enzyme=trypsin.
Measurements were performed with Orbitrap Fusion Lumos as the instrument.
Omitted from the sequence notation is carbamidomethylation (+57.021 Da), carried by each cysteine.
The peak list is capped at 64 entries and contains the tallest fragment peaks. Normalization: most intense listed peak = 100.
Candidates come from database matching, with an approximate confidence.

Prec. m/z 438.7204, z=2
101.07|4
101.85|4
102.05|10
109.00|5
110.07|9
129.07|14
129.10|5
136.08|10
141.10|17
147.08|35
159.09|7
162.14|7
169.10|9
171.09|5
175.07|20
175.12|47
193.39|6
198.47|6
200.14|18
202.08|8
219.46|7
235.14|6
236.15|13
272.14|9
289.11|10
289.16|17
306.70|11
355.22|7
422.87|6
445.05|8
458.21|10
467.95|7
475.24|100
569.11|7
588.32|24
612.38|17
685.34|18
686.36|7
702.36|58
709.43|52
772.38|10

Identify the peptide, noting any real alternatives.
SSNIWNR
Conf.: secure

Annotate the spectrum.
y1 +R at 175.12 | y2 +N at 289.16 | y3 +W at 475.24 | y4 +I at 588.32 | y5 +N at 702.36 | b2 +SS at 175.07 | b3 +N at 289.11 | y2-NH3 at 272.14 | y3-NH3 at 458.21 | y5-NH3 at 685.34 | a2 at 147.08 | int SN at 202.08 | imm W at 159.09

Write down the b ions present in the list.
b2 and b3.